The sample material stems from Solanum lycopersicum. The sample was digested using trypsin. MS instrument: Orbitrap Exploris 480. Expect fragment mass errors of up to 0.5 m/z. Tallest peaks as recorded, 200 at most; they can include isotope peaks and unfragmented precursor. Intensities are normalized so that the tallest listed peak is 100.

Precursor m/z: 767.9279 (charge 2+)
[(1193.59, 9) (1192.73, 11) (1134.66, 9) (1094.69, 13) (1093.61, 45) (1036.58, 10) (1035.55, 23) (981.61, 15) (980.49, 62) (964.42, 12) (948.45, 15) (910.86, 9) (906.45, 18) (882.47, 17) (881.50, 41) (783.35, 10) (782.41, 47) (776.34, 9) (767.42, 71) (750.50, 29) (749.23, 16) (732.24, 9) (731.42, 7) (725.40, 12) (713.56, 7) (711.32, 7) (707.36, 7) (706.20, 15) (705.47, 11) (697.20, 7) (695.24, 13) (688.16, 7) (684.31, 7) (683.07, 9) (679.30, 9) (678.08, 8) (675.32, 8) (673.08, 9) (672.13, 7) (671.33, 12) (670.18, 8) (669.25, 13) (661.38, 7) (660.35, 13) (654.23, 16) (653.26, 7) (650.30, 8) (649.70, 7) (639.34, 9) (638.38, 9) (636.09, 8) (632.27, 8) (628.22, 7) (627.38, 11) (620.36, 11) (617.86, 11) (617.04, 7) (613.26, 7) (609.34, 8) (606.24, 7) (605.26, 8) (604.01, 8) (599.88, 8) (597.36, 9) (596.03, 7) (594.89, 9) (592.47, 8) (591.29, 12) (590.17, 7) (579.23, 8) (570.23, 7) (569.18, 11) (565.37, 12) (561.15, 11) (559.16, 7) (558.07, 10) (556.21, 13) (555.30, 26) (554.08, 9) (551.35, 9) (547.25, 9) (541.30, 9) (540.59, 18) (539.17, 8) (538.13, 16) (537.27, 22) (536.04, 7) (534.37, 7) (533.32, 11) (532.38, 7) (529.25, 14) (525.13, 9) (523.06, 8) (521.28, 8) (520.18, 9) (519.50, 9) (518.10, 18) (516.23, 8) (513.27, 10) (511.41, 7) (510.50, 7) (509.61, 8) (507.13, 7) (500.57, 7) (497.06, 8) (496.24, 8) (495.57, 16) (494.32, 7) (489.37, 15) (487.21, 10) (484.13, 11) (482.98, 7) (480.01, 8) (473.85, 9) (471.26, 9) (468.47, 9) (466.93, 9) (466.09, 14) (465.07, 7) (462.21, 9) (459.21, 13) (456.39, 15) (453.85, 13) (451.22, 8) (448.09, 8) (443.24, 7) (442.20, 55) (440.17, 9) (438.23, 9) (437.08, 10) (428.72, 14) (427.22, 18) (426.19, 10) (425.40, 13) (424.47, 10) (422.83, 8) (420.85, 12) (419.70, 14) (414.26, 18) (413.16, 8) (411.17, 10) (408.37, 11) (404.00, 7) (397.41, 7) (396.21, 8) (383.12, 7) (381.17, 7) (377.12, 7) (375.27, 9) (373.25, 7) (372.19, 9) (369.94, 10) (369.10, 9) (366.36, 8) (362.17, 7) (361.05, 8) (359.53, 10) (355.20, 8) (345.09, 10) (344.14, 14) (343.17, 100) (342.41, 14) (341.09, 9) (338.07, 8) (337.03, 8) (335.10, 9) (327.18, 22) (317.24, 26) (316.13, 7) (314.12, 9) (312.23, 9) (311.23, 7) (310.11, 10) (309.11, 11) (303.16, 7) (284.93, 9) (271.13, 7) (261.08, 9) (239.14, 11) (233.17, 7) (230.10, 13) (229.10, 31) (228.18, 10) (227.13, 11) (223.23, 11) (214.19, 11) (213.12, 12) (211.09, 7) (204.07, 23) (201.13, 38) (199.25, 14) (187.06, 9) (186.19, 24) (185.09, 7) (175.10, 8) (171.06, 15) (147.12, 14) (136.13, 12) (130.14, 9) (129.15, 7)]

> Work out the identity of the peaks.
343.17  b3
980.49  y10
442.20  b4
782.41  y8
1093.61  y11
881.50  y9
201.13  a2
229.10  b2
317.24  y3
555.30  b5
204.07  y2
537.27  y5 or b5-H2O
414.26  a4
882.47  y9+i
981.61  y10+i
147.12  y1
1094.69  y11+i
725.40  y7
136.13  Y immonium
1192.73  y12
620.36  y6-H2O
783.35  y8+i
462.21  y4-H2O
1193.59  y12+i
638.38  y6
211.09  b2-H2O
129.15  y1-H2O
443.24  b4+i

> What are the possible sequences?
DINVLVVGSTGYIGK (99%)

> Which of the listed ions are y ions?
y1, y2, y3, y6, y7, y8, y9, y10, y11 and y12.